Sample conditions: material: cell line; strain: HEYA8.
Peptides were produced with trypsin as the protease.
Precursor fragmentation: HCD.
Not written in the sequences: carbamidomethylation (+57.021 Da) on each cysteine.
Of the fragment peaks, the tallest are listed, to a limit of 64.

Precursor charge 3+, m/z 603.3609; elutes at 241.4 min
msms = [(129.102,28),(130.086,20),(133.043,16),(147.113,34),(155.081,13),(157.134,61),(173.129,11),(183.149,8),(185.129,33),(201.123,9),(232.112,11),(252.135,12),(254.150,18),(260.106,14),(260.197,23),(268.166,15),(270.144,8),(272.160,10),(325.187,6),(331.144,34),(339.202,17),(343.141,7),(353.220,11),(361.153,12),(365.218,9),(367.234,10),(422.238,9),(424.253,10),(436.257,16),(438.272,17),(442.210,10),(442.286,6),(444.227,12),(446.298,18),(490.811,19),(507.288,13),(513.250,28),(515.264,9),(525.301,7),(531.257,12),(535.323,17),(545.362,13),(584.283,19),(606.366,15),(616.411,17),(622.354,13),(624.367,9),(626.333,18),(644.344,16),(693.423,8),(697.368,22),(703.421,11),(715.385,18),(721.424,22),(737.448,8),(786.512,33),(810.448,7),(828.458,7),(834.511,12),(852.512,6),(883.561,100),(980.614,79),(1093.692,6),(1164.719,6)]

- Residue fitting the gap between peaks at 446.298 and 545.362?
  The observed gap, 99.064, agrees with the residue mass of valine (V), 99.068.

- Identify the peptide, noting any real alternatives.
  ALSLCVALPPGLAVSVLK [99%]

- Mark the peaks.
  y1 = 147.113; y2 = 260.197; y4 = 446.298; y5 = 545.362; y6 = 616.411; y8 = 786.512; y9 = 883.561; y9 2+ = 442.286; y10 = 980.614; y10 2+ = 490.811; y11 = 1093.692; y12 = 1164.719; b2 = 185.129; b3 = 272.160; b6 = 644.344; b7 = 715.385; b8 = 828.458; y1-H2O = 129.102; y1-NH3 = 130.086; y14-H2O 2+ = 703.421; b3-H2O = 254.150; b4-H2O = 367.234; b6-H2O = 626.333; b7-H2O = 697.368; b8-H2O = 810.448; a2 = 157.134; PG internal = 155.081; LS-CO internal = 173.129; LS internal = 201.123; CV-CO internal = 232.112; PPG internal = 252.135; CV internal = 260.106; PGL internal = 268.166; CVA internal = 331.144; PGLA internal = 339.202; SLC-H2O internal = 343.141; SLC internal = 361.153; LPPG internal = 365.218; PPGLA internal = 436.257; PGLAV internal = 438.272; LCVA internal = 444.227; PGLAVS internal = 525.301; PPGLAV internal = 535.323; immonium C(cam) = 133.043

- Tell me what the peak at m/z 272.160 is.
  At m/z 272.160 the ion is b3, which denotes the first 3 residues (ALS), charge 1+.